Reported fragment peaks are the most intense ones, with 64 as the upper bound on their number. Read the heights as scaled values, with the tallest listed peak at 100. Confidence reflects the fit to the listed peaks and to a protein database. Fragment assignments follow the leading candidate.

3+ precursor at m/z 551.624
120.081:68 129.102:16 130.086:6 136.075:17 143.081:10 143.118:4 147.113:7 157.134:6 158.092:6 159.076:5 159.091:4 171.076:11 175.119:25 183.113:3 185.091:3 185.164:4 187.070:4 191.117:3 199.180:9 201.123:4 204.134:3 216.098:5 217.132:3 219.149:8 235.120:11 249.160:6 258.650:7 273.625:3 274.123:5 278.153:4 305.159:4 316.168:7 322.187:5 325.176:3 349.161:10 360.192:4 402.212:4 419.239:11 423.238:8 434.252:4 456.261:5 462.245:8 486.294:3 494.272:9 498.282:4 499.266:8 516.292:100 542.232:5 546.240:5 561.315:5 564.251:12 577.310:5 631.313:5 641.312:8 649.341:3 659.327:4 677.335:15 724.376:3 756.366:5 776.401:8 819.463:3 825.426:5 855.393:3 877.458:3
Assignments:
175.119	y1
322.187	y2
419.239	y3
516.292	y4
258.650	y4^2
631.313	y5
877.458	y7
216.098	b2
564.251	b5
677.335	b6
776.401	b7
158.092	y1-17
305.159	y2-17
402.212	y3-17
498.282	y4-18
499.266	y4-17
546.240	b5-18
273.625	b5-18^2
659.327	b6-18
649.341	a6
235.120	internal PH
349.161	internal PHN
462.245	internal PHNI
561.315	internal PHNIV
120.081	immonium F
Leading candidate: [Carbamidomethyl]-GTPHNIVFVDPPFR (0.70)
Measured neutral mass: 1651.850 Da

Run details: The sample was prepared from Escherichia coli. Protein cleavage by trypsin. Spectra were acquired by HCD fragmentation; the instrument was Q Exactive.